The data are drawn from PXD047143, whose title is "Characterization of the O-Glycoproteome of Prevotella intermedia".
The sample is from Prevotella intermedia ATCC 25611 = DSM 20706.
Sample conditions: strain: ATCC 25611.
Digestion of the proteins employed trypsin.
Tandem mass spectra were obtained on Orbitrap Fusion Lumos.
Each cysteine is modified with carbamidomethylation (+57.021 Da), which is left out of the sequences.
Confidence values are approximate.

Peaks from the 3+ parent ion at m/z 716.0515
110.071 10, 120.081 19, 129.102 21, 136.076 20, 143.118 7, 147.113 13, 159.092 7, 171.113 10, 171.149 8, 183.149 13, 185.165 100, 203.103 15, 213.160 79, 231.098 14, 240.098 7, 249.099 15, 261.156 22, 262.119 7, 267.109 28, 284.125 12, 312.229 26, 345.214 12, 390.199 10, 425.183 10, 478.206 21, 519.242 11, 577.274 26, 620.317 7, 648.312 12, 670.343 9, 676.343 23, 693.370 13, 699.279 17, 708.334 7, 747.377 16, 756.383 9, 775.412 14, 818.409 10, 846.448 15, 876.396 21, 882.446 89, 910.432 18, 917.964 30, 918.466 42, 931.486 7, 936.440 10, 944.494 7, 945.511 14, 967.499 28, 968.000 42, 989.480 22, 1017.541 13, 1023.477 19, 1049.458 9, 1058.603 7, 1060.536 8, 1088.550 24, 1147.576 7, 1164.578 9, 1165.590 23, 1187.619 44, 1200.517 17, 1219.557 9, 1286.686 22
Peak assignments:
147.113	y1 +K
261.156	y2 +N
390.199	y3 +E
519.242	y4 +E
876.396	y7 +EEV
989.480	y8 +I
1088.550	y9 +V
1187.619	y10 +V
1286.686	y11 +V
882.446	y16(2+)
917.964	y17(2+) +A
967.499	y18(2+) +V
213.160	b2 +IV
312.229	b3 +V
1058.603	b11
129.102	y1-18
185.165	a2
143.118	int VA-28
171.113	int VA
284.125	int PAD
478.206	int PADGH
577.274	int PADGHV
110.071	H immonium
918.466	y17(2+) isotope
968.000	y18(2+) isotope
Peptide candidates:
1. IVVAPADGHVVVIEEVEENK (0.99)
Modifications: none
Chemical formula: C95H156N24O32
Monoisotopic mass: 2145.1317 Da
Matched intensity: 60%
Bonds covered: 12 of 19